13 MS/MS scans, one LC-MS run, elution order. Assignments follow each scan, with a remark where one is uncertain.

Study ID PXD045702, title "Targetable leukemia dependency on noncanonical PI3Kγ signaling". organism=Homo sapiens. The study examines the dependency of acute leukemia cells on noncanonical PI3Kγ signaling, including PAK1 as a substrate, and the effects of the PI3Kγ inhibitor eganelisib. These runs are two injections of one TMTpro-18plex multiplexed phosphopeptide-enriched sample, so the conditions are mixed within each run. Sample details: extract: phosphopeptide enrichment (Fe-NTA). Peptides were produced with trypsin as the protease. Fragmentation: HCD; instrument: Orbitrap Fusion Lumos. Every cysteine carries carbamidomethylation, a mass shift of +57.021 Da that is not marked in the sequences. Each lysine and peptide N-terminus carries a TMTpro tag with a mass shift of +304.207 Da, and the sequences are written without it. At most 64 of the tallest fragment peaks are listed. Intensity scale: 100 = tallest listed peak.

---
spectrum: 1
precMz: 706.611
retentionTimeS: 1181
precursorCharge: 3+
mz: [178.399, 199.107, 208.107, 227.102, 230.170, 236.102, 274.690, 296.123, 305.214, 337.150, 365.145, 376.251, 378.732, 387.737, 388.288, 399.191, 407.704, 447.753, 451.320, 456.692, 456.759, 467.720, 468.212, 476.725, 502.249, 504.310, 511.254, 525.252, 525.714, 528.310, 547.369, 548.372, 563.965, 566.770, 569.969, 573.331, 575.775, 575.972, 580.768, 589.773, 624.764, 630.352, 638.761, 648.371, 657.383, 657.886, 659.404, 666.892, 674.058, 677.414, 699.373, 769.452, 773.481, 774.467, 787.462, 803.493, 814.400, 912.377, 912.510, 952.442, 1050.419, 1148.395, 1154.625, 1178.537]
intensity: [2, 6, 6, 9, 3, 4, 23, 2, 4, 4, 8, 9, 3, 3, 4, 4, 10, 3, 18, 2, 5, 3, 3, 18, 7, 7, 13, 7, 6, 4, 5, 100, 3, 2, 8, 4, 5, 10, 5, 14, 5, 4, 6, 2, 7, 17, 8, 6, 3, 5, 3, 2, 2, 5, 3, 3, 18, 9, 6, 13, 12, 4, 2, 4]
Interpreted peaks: y1 = 451.320 | y2 = 548.372 | y2^2+ = 274.690 | y3 = 677.414 | y4 = 774.467 | y4^2+ = 387.737 | b1 = 376.251 | b2 = 504.310 | y3-H2O = 659.404 | y4-H2O^2+ = 378.732 | b3-H3PO4 = 573.331 | b4-H3PO4 = 630.352 | b6-H3PO4 = 912.377 | cleaved tag = 305.214
Sequence: AQS[+79.9663]GS[+79.9663]DS[+79.9663]S[+79.9663]PEPK (confidence 0.98)
Backbone bonds with an ion: 6 of 11; From protein: Serine/arginine repetitive matrix protein 2 (SRRM2, Q9UQ35); Protein's organism: Homo sapiens; Residues whose order the peaks leave open: S3-S8

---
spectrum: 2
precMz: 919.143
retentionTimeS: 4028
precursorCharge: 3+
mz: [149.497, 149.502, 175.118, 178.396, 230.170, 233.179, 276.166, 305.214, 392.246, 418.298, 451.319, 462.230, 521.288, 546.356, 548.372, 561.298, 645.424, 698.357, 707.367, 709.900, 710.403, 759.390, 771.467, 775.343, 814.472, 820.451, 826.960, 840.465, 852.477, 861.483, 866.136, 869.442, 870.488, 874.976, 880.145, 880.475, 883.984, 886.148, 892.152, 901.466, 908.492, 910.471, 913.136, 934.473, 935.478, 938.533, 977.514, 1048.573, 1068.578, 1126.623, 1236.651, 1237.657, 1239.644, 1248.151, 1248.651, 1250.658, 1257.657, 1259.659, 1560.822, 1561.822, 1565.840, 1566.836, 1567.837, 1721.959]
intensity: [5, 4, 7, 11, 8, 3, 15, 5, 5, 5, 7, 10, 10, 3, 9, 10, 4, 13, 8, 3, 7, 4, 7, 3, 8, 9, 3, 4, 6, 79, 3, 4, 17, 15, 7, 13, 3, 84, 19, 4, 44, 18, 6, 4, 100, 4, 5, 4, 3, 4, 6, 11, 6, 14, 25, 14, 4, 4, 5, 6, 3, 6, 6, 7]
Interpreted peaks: y1 = 175.118 | y2 = 276.166 | y4 = 462.230 | y5 = 561.298 | y6 = 698.357 | y8 = 908.492 | y13^2+ = 910.471 | b1 = 392.246 | b2 = 521.288 | b3 = 707.367 | b4 = 820.451 | b5 = 935.478 | b9^2+ = 840.465 | y9-H3PO4 = 977.514 | y13-H3PO4 = 1721.959 | y13-H3PO4^2+ = 861.483 | y13-H2O^2+ = 901.466 | y16-H3PO4^2+ = 1068.578 | b10-H3PO4^2+ = 874.976 | b13-H3PO4^2+ = 1048.573 | b15-H3PO4^2+ = 1126.623 | precursor-H3PO4^3+ = 886.148 | precursor-NH3^3+ = 913.136 | cleaved tag = 305.214
Sequence: SEWLDPSQKS[+79.9663]PLHVGETR picked at isotope +1 (confidence 0.99)
Backbone bonds with an ion: 12 of 17; From protein: Transcription intermediary factor 1-alpha (TRIM24, O15164); Protein's organism: Homo sapiens; Residues whose order the peaks leave open: P6-K9, P11-L12, G15-E16

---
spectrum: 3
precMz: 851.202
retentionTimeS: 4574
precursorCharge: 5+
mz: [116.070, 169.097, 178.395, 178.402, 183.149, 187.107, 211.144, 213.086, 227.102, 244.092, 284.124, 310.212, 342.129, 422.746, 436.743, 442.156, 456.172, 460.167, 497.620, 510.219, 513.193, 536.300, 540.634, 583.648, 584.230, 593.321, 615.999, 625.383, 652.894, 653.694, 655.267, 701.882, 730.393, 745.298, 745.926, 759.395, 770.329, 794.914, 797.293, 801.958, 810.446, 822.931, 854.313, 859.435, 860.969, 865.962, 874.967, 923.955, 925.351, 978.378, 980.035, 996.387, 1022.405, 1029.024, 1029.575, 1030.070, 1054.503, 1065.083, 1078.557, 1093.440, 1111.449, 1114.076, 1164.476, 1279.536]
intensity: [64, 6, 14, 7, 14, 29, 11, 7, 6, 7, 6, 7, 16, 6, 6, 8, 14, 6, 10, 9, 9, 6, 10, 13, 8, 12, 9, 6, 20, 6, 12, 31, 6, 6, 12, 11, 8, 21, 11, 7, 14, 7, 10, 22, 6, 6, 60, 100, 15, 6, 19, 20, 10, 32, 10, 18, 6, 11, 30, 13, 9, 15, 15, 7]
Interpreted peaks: y1 = 116.070 | y2 = 187.107 | y9 = 770.329 | y12 = 1111.449 | y14 = 1279.536 | b3 = 536.300 | b4 = 593.321 | b8^2+ = 701.882 | b9^2+ = 730.393 | b10^2+ = 794.914 | b11^2+ = 859.435 | b12^2+ = 923.955 | b14^2+ = 1029.024 | b15^2+ = 1078.557 | b16^2+ = 1114.076 | y2-H2O = 169.097 | y8-H2O = 655.267 | y11-H2O = 996.387 | y12-H2O = 1093.440 | y13-H2O = 1164.476 | b6-H3PO4 = 759.395 | b8-H3PO4^2+ = 652.894 | b10-H3PO4^2+ = 745.926 | b11-H3PO4^2+ = 810.446 | b12-H3PO4^2+ = 874.967 | b14-H3PO4^2+ = 980.035 | b15-H3PO4^2+ = 1029.575 | b16-H3PO4^2+ = 1065.083 | internal-PL-CO = 183.149 | internal-PL = 211.144 | internal-PD = 213.086 | internal-EP = 227.102 | internal-DGA = 244.092 | internal-DAP = 284.124 | internal-PLV = 310.212 | internal-PDE = 342.129 | internal-PEGGD = 456.172 | internal-PAPDE = 510.219 | internal-PEGGDG = 513.193 | b15-H3PO4^2+ iso1 = 1030.070
Sequence: SGSGPS[+79.9663]LKGEEEPLVASEDGAVDAPAPDEPEGGDGAAP picked at isotope +2 (confidence 0.90)
Backbone bonds with an ion: 15 of 37; From protein: Leukosialin (SPN, P16150); Protein's organism: Homo sapiens; Residues whose order the peaks leave open: S1-S3, P5-K8, P13-L14, S17-A24, P25-A26, P27-E29, P30-A36

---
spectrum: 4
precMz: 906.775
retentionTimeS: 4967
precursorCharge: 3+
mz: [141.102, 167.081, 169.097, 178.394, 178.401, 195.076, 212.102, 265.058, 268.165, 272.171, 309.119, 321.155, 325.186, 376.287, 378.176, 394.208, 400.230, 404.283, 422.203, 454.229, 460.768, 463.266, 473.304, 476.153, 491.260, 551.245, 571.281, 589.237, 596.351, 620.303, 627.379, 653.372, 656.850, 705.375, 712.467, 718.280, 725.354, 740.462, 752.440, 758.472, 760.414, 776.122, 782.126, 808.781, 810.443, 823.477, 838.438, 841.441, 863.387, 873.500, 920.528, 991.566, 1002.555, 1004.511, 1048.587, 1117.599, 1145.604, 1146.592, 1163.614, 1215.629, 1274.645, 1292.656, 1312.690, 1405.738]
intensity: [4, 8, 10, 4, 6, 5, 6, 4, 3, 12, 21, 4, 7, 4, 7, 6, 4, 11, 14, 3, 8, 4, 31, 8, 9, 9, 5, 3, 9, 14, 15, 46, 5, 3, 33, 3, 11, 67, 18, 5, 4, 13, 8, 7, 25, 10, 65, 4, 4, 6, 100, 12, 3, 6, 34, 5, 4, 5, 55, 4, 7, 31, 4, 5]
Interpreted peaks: y2 = 272.171 | y3 = 400.230 | y5 = 596.351 | y6 = 653.372 | y7 = 752.440 | y8 = 823.477 | y9 = 920.528 | y9^2+ = 460.768 | y10 = 991.566 | y11 = 1048.587 | y12 = 1163.614 | y13 = 1292.656 | y14 = 1405.738 | b1 = 404.283 | b2 = 571.281 | b4 = 725.354 | b5 = 838.438 | y12-NH3 = 1146.592 | y13-H2O = 1274.645 | b2-H3PO4 = 473.304 | b4-H3PO4 = 627.379 | b5-H3PO4 = 740.462 | b7-H3PO4 = 1004.511 | a1 = 376.287 | a5 = 810.443 | internal-AP-CO = 141.102 | internal-AP = 169.097 | internal-PN = 212.102 | internal-S[+79.9663]P = 265.058 | internal-PGL = 268.165 | internal-PNL = 325.186 | internal-PNLE = 454.229 | internal-PS[+79.9663]PN = 476.153 | internal-PS[+79.9663]PNL = 589.237 | internal-PS[+79.9663]PNLE = 718.280
Sequence: VS[+79.9663]PGLPS[+79.9663]PNLEN[+0.9840]GAPAVGPVQPR (confidence 0.90)
Backbone bonds with an ion: 16 of 22; From protein: LIM domain-containing protein 1 (LIMD1, Q9UGP4); Protein's organism: Homo sapiens; Residues whose order the peaks leave open: P3-G4, P6-N9, P19-V20, P22-R23

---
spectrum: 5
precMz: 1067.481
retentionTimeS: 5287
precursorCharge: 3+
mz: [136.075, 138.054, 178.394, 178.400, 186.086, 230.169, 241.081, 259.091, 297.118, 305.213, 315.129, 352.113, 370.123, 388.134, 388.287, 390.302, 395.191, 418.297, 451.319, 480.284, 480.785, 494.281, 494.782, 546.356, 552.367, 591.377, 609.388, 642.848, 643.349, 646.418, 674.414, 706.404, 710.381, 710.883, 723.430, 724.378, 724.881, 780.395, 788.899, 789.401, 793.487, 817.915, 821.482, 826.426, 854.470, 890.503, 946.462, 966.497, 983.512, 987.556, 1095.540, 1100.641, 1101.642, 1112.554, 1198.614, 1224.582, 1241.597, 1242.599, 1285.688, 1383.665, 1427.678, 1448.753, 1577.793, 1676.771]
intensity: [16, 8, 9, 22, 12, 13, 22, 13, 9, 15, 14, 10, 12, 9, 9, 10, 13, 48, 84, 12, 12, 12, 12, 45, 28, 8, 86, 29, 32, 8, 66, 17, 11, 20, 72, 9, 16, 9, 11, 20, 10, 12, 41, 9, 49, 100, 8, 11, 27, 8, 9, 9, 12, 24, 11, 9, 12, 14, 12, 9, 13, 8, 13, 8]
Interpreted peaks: y1 = 451.319 | y2 = 552.367 | y3 = 609.388 | y4 = 723.430 | y5 = 854.470 | y6 = 983.512 | y7 = 1112.554 | y8 = 1241.597 | b1 = 418.297 | b2 = 546.356 | b3 = 674.414 | b4 = 821.482 | b7 = 1198.614 | y3-H2O = 591.377 | y4-NH3 = 706.404 | b5-H3PO4 = 890.503 | b6-H3PO4 = 987.556 | b7-H3PO4 = 1100.641 | a1 = 390.302 | a3 = 646.418 | a4 = 793.487 | internal-GQ = 186.086 | internal-EE-H2O = 241.081 | internal-EE = 259.091 | internal-EGQ-H2O = 297.118 | internal-EGQ = 315.129 | internal-EEE-H2O = 370.123 | internal-EEE = 388.134 | Imm-Y = 136.075 | cleaved tag = 305.213 | b7-H3PO4 iso1 = 1101.642 | y8 iso1 = 1242.599
Sequence: LQQFS[+79.9663]PLS[+79.9663]DYEGQEEEMNGTK picked at isotope +2 (confidence 0.70) / LQQFS[+79.9663]PLSDY[+79.9663]EGQEEEMNGTK picked at isotope +2 (confidence 0.25)
The site of the modification is ambiguous.
From protein: Protein TASOR (TASOR, Q9UK61); Protein's organism: Homo sapiens

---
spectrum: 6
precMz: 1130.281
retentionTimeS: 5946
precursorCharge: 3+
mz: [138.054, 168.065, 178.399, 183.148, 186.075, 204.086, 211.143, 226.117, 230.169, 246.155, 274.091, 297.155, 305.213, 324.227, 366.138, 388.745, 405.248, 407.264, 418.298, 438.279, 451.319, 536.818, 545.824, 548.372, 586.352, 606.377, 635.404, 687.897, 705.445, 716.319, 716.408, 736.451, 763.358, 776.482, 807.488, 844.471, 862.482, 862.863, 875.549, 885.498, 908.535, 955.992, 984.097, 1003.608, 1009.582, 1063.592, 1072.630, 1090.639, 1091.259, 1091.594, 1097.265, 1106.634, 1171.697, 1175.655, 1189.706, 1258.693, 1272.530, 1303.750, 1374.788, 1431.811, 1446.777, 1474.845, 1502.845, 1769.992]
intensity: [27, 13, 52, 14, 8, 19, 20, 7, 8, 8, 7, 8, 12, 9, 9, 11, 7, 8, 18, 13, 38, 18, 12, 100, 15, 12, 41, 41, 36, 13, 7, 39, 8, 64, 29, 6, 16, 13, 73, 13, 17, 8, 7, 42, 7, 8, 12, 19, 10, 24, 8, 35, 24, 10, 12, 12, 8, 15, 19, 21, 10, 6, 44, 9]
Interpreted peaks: y1 = 451.319 | y2 = 548.372 | y3 = 635.404 | y4 = 736.451 | y5 = 807.488 | y6 = 908.535 | y7 = 1009.582 | y8 = 1106.634 | b1 = 418.298 | b3 = 606.377 | b4 = 705.445 | b5 = 776.482 | b6 = 875.549 | b7 = 1003.608 | b8 = 1090.639 | b9 = 1189.706 | b10 = 1303.750 | b11 = 1374.788 | b12 = 1431.811 | b13 = 1502.845 | y9-H3PO4 = 1175.655 | b8-H2O = 1072.630 | b9-H2O = 1171.697 | a13 = 1474.845 | internal-PL-CO = 183.148 | internal-PL = 211.143 | internal-GAP = 226.117 | internal-AGAP = 297.155 | internal-PLI = 324.227 | cleaved tag = 305.213
Sequence: ISTVAVQSVNAGAPLITSTS[+79.9663]PTTATSPK picked at isotope +1 (confidence 0.85) / ISTVAVQSVNAGAPLITS[+79.9663]TSPTTATSPK picked at isotope +1 (confidence 0.05)
The site of the modification is ambiguous.
Backbone bonds with an ion: 20 of 27; From protein: ETS-related transcription factor Elf-2 (ELF2, Q15723); Protein's organism: Homo sapiens; Residues whose order the peaks leave open: S2-T3, P14-S20

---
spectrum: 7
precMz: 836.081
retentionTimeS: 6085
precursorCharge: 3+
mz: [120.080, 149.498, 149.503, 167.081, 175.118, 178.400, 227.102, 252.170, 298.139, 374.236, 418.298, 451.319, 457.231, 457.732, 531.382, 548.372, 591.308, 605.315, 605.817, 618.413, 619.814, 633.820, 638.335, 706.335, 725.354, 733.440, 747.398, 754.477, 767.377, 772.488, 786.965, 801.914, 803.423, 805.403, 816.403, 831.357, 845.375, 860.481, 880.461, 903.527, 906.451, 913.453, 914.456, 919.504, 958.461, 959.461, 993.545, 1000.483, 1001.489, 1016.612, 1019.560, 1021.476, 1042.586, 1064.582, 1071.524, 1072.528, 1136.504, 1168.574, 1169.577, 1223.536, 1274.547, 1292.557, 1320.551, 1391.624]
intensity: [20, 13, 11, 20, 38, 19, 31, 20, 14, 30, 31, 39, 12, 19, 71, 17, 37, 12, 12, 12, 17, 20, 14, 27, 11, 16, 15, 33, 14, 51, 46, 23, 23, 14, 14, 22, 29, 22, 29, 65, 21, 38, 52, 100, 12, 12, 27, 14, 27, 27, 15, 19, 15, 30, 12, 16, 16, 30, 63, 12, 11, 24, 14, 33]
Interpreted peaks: y1 = 175.118 | y5 = 591.308 | y6 = 706.335 | y7 = 805.403 | y8 = 906.451 | y9 = 1021.476 | y10 = 1136.504 | y11 = 1223.536 | b1 = 418.298 | b2 = 531.382 | b5 = 772.488 | b6 = 903.527 | b7 = 1016.612 | y12-H3PO4 = 1292.557 | y13-H3PO4 = 1391.624 | b5-H2O = 754.477
Sequence: ILPGSMIVS[+79.9663]SDDTVDSTIDR picked at isotope +1 (confidence 0.85) / ILPGSMIVSS[+79.9663]DDTVDSTIDR picked at isotope +1 (confidence 0.05)
The site of the modification is ambiguous.
Backbone bonds with an ion: 13 of 19; From protein: Lariat debranching enzyme (DBR1, Q9UK59); Protein's organism: Homo sapiens; Residues whose order the peaks leave open: P3-S5, V8-S9, S16-D19

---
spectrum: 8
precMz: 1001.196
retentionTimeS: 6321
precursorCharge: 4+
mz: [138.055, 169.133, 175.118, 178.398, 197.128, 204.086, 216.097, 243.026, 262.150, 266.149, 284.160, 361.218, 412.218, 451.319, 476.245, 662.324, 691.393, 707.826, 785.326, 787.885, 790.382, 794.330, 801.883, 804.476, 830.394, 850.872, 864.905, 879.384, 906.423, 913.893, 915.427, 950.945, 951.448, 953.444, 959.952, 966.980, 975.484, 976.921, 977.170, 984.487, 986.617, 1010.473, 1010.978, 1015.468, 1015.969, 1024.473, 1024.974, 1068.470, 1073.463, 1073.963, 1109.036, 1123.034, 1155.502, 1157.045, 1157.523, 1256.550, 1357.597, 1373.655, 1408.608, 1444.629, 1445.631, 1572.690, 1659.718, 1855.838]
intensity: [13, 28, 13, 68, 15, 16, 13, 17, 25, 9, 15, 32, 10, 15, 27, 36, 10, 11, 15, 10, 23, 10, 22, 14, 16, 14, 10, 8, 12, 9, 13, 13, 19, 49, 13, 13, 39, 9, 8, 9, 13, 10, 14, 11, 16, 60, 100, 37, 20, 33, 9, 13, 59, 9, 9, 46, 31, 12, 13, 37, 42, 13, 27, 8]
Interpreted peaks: y1 = 175.118 | y2 = 262.150 | y3 = 361.218 | y4 = 476.245 | y5 = 662.324 | y6 = 790.382 | y7 = 953.444 | y8 = 1068.470 | y9 = 1155.502 | y10 = 1256.550 | y11 = 1357.597 | y12 = 1444.629 | y13 = 1572.690 | y14 = 1659.718 | y16 = 1855.838 | b10^2+ = 794.330 | b11^2+ = 850.872 | b12^2+ = 879.384 | b16^2+ = 1073.463 | b10-H2O^2+ = 785.326 | b11-H3PO4^2+ = 801.883 | b12-H3PO4^2+ = 830.394 | b13-H2O^2+ = 913.893 | b15-H3PO4^2+ = 959.952 | b16-H3PO4^2+ = 1024.473 | internal-PV-CO = 169.133 | internal-PV = 197.128 | internal-SQ = 216.097 | internal-PVS-H2O = 266.149 | internal-PVS = 284.160 | internal-PVSQ = 412.218 | b16-H3PO4^2+ iso1 = 1024.974 | b16^2+ iso1 = 1073.963 | y12 iso1 = 1445.631
Sequence: S[+79.9663]WSDRSIFS[+79.9663]GIGSTAEPVSQSTTSDYQWDVSR picked at isotope +1 (confidence 0.30) / S[+79.9663]WS[+79.9663]DRSIFSGIGSTAEPVSQSTTSDYQWDVSR picked at isotope +1 (confidence 0.30) / S[+79.9663]WSDRS[+79.9663]IFSGIGSTAEPVSQSTTSDYQWDVSR picked at isotope +1 (confidence 0.25) / SWS[+79.9663]DRSIFS[+79.9663]GIGSTAEPVSQSTTSDYQWDVSR picked at isotope +1 (confidence 0.05)
The site of the modification is ambiguous.
From protein: Protein LYRIC (MTDH, Q86UE4); Protein's organism: Homo sapiens

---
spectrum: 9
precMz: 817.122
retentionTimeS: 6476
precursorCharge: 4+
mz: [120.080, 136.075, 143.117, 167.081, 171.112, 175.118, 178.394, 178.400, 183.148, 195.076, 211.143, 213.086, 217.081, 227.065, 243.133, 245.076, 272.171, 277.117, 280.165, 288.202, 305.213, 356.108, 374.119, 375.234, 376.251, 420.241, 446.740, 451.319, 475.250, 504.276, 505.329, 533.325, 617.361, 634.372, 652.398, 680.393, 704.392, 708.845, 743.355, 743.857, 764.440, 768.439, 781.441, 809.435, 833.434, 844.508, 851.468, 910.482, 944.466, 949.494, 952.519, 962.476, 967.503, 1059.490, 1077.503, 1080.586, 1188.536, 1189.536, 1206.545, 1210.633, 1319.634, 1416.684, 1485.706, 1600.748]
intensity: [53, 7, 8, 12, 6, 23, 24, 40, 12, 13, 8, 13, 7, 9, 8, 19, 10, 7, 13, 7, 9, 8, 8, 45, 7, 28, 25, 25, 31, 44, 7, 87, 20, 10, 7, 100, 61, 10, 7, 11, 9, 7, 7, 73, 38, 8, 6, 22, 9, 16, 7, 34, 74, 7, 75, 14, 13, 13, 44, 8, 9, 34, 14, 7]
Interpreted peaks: y1 = 175.118 | y2 = 288.202 | y3 = 375.234 | y4 = 504.276 | y5 = 617.361 | y6 = 704.392 | y7 = 833.434 | y8 = 962.476 | y9 = 1077.503 | y10 = 1206.545 | y11 = 1319.634 | y12 = 1416.684 | y12^2+ = 708.845 | b1 = 420.241 | b2 = 533.325 | b3 = 680.393 | b4 = 809.435 | b5 = 910.482 | b6 = 967.503 | b7 = 1080.586 | y8-H2O = 944.466 | y9-H2O = 1059.490 | y10-H2O = 1188.536 | y13-H3PO4 = 1485.706 | y13-H3PO4^2+ = 743.355 | b6-H2O = 949.494 | a2 = 505.329 | a3 = 652.398 | a4 = 781.441 | internal-GL-CO = 143.117 | internal-GL = 171.112 | internal-PL-CO = 183.148 | internal-PL = 211.143 | internal-ES = 217.081 | internal-ED-H2O = 227.065 | internal-LE = 243.133 | internal-ED = 245.076 | internal-FE = 277.117 | internal-EDE-H2O = 356.108 | internal-EDE = 374.119 | Imm-F = 120.080 | cleaved tag = 305.213 | y13-H3PO4^2+ iso1 = 743.857 | y10-H2O iso1 = 1189.536
Sequence: DLFETGLEDENNS[+79.9663]PLEDEESLESIR picked at isotope +1 (confidence 0.95)
Backbone bonds with an ion: 19 of 24; From protein: Claspin (CLSPN, Q9HAW4); Protein's organism: Homo sapiens; Residues whose order the peaks leave open: E8-S13

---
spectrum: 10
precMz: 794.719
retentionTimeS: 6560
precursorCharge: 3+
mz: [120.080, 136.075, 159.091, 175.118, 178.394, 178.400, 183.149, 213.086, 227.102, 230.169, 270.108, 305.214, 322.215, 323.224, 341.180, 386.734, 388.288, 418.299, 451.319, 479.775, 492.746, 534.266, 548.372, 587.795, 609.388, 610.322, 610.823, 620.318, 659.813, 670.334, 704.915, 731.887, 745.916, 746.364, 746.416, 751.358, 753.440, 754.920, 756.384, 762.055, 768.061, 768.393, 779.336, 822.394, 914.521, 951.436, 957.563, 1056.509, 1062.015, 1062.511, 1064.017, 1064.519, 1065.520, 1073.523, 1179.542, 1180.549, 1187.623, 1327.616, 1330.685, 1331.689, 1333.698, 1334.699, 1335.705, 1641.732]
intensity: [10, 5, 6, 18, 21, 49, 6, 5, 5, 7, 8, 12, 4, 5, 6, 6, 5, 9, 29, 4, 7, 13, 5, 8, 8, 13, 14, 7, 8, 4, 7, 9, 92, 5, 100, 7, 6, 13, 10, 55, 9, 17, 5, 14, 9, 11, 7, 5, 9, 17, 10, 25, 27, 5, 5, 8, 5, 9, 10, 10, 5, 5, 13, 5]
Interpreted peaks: y1 = 175.118 | y5 = 620.318 | y6 = 751.358 | y7 = 822.394 | y8 = 951.436 | y9 = 1064.519 | y10 = 1179.542 | b5^2+ = 492.746 | b3-H3PO4^2+ = 322.215 | b4-H3PO4^2+ = 386.734 | b8-H3PO4^2+ = 610.322 | Imm-F = 120.080 | cleaved tag = 305.214 | b8-H3PO4^2+ iso1 = 610.823 | y9 iso1 = 1065.520 | y10 iso1 = 1180.549
Sequence: RLS[+79.9663]ENAFDLEAMSMLNR picked at isotope +1 (confidence 0.85)
Backbone bonds with an ion: 8 of 16; From protein: Protein SON (SON, P18583); Protein's organism: Homo sapiens; Residues whose order the peaks leave open: R1-N5, A6-F7, S13-N16

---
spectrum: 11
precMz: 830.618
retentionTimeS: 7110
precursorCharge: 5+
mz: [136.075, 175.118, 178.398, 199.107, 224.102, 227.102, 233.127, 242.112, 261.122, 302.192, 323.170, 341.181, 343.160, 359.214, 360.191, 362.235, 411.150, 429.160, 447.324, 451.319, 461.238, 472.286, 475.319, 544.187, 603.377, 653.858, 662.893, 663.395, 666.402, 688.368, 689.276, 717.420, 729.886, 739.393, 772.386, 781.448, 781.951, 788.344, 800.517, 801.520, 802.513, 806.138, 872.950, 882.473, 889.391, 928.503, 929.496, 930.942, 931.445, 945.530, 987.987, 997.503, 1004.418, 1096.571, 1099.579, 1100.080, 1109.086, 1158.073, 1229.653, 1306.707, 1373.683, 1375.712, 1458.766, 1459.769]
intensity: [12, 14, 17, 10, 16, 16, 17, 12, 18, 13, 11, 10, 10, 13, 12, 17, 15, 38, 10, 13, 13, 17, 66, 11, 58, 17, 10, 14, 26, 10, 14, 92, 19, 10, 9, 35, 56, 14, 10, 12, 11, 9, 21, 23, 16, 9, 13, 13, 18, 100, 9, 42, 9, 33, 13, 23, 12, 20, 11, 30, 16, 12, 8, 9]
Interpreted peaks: y1 = 175.118 | y5 = 666.402 | y7 = 882.473 | y8 = 997.503 | y9 = 1096.571 | y11 = 1306.707 | y11^2+ = 653.858 | y17^2+ = 930.942 | b1 = 362.235 | b2 = 475.319 | b3 = 603.377 | b4 = 717.420 | b6 = 945.530 | b10 = 1373.683 | y12-H3PO4^2+ = 688.368 | b6-NH3 = 928.503 | a2 = 447.324 | internal-TP = 199.107 | internal-PGS-H2O = 224.102 | internal-PE = 227.102 | internal-PY-CO = 233.127 | internal-PGS = 242.112 | internal-PY = 261.122 | internal-PGSV = 341.181 | internal-NID = 343.160 | internal-PYV = 360.191 | internal-DPES = 429.160 | internal-PYVT = 461.238 | internal-PESDPY = 689.276 | Imm-Y = 136.075 | y17^2+ iso1 = 931.445
Sequence: GIQNIDPESDPYVTPGSVLGGTATS[+79.9663]PIVDTDHQLLR picked at isotope +2 (confidence 0.90)
Backbone bonds with an ion: 13 of 35; From protein: Trinucleotide repeat-containing gene 6B protein (TNRC6B, Q9UPQ9); Protein's organism: Homo sapiens; Residues whose order the peaks leave open: I5-D6, P7-D10, P11-L19, G20-S25, P26-I27, T30-D31, H32-L35

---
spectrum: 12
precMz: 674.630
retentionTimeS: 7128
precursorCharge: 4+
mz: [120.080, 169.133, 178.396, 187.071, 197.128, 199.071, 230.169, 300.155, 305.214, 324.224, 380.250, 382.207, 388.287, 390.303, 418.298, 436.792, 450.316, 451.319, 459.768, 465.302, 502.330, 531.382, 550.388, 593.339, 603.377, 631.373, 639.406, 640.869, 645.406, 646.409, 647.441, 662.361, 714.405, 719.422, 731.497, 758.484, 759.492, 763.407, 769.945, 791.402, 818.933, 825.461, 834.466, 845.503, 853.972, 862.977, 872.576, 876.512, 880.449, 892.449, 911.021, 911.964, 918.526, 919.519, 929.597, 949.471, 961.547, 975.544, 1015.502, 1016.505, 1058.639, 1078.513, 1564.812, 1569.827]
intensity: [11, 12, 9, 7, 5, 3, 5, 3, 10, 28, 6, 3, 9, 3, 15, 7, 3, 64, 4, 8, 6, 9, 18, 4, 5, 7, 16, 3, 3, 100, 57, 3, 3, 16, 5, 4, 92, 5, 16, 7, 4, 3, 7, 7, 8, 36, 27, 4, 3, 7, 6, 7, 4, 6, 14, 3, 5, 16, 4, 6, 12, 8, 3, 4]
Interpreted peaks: y1 = 451.319 | y2 = 550.388 | y3 = 647.441 | y3^2+ = 324.224 | y8^2+ = 818.933 | y10^2+ = 911.964 | b1 = 418.298 | b2 = 531.382 | b3 = 646.409 | b4 = 759.492 | b5 = 872.576 | b6 = 929.597 | b7 = 1058.639 | b10^2+ = 876.512 | y5-H3PO4 = 845.503 | y6-H3PO4^2+ = 639.406 | y7-H3PO4^2+ = 719.422 | y8-H3PO4^2+ = 769.945 | y9-H3PO4^2+ = 834.466 | y10-H3PO4^2+ = 862.977 | y11-H3PO4^2+ = 919.519 | b11-H3PO4^2+ = 911.021 | b12-H3PO4^2+ = 975.544 | a1 = 390.303 | a4 = 731.497 | internal-PV-CO = 169.133 | internal-GE = 187.071 | internal-PV = 197.128 | internal-LGE = 300.155 | internal-CK = 593.339 | cleaved tag = 305.214
Sequence: ILDILGETCKS[+79.9663]EPVK picked at isotope +1 (confidence 0.99)
Backbone bonds with an ion: 11 of 14; Residues whose order the peaks leave open: T8-K10, S11-E12

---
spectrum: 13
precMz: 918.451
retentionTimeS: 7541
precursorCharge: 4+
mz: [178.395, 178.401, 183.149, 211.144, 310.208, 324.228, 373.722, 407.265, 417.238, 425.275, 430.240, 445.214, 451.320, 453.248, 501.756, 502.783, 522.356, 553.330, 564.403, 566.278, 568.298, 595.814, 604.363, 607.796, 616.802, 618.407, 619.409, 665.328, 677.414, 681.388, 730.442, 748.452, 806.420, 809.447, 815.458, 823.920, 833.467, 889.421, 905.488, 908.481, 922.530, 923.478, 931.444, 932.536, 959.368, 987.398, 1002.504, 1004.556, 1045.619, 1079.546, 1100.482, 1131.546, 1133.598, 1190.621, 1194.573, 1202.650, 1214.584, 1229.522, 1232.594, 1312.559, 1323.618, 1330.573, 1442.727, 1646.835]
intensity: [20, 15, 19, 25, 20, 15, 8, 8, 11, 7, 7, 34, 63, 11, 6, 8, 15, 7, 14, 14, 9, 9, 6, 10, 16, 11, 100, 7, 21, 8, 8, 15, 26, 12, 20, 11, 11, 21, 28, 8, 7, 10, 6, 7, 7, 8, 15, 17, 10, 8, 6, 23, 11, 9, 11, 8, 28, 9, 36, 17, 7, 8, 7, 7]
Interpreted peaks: y1 = 451.320 | y3 = 677.414 | y5 = 931.444 | b3 = 604.363 | b5 = 806.420 | b6 = 905.488 | b7 = 1004.556 | b8 = 1133.598 | b9 = 1190.621 | y4-H3PO4^2+ = 373.722 | y5-H3PO4 = 833.467 | y5-H3PO4^2+ = 417.238
Sequence: EGISDVVEGMELNSSITSQDVLMSS[+79.9663]PEK picked at isotope +1 (confidence 0.85)
Backbone bonds with an ion: 9 of 27; From protein: Disks large-associated protein 5 (DLGAP5, Q15398); Protein's organism: Homo sapiens; Residues whose order the peaks leave open: E1-I3, S4-D5, M10-M23, S24-S25, P26-E27